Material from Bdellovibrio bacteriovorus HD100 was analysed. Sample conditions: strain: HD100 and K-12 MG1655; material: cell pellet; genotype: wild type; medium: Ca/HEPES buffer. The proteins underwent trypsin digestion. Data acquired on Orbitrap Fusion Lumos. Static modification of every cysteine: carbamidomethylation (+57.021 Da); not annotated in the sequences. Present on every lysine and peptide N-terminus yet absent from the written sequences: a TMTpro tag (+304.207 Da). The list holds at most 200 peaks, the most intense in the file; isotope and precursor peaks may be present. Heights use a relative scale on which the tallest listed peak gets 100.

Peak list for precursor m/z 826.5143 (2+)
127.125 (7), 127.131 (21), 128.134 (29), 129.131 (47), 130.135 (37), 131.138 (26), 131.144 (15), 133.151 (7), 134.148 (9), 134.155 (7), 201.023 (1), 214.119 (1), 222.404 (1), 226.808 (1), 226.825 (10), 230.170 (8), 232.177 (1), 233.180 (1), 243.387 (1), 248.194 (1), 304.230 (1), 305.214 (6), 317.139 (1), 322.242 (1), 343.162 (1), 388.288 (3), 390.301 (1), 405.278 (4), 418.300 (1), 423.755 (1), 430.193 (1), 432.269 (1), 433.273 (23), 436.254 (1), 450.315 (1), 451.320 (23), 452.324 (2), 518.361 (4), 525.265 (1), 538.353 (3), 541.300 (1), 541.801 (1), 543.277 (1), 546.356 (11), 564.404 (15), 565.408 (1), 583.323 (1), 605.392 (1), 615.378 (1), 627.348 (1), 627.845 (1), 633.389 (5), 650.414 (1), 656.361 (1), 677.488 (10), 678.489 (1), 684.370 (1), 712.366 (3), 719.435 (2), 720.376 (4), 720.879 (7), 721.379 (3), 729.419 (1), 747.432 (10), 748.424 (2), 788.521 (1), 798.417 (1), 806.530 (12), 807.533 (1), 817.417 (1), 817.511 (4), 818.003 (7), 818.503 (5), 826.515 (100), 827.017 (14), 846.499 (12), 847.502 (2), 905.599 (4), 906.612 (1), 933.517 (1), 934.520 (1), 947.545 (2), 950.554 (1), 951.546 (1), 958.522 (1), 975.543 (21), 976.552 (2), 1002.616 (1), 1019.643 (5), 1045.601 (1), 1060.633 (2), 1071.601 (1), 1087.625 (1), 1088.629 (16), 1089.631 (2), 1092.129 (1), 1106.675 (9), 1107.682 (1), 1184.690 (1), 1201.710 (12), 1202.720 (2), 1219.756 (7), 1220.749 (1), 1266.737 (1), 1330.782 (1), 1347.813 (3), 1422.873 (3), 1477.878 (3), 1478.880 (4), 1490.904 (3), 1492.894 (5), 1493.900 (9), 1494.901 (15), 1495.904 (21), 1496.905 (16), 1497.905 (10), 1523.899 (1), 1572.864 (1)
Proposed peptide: QISNVEILK
Conf.: 99%
Not ruled out: none close
Mods: only the fixed ones | Molecular formula: C62[13C]14H132N14[15N]4O21 | Share of listed intensity explained: 77% | Cleavages seen: 8 of 8 | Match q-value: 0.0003 | Protein: Acyl-CoA desaturase (Bd3068, Q6MIT0) | Species: Bdellovibrio bacteriovorus | Stretches of unproven order: none
Peak assignments: {"451.320": "y_1 +K", "564.404": "y_2 +L", "677.488": "y_3 +I", "806.530": "y_4 +E", "905.599": "y_5 +V", "1019.643": "y_6 +N", "1106.675": "y_7 +S", "1219.756": "y_8 +I", "433.273": "b_1 +Q", "546.356": "b_2 +I", "633.389": "b_3 +S", "747.432": "b_4 +N", "846.499": "b_5 +V", "975.543": "b_6 +E", "1088.629": "b_7 +I", "1201.710": "b_8 +L", "788.521": "y_4-H2O", "1002.616": "y_6-NH3", "615.378": "b_3-H2O", "729.419": "b_4-H2O", "958.522": "b_6-NH3", "1071.601": "b_7-NH3", "1184.690": "b_8-NH3", "405.278": "a_1", "518.361": "a_2", "605.392": "a_3", "719.435": "a_4", "818.503": "a_5", "947.545": "a_6", "1060.633": "a_7", "817.511": "parent-H2O++", "818.003": "parent-NH3++", "826.515": "parent++", "214.119": "int. NV", "343.162": "int. NVE", "430.193": "int. SNVE", "305.214": "cleaved tag", "127.125": "reporter", "127.131": "reporter", "128.134": "reporter", "129.131": "reporter", "130.135": "reporter", "131.138": "reporter", "131.144": "reporter", "133.151": "reporter", "134.148": "reporter", "134.155": "reporter", "452.324": "y_1 isotope", "565.408": "y_2 isotope", "678.489": "y_3 isotope", "807.533": "y_4 isotope", "827.017": "parent++ isotope", "847.502": "b_5 isotope", "976.552": "b_6 isotope", "1089.631": "b_7 isotope", "1107.682": "y_7 isotope", "1202.720": "b_8 isotope", "1220.749": "y_8 isotope"}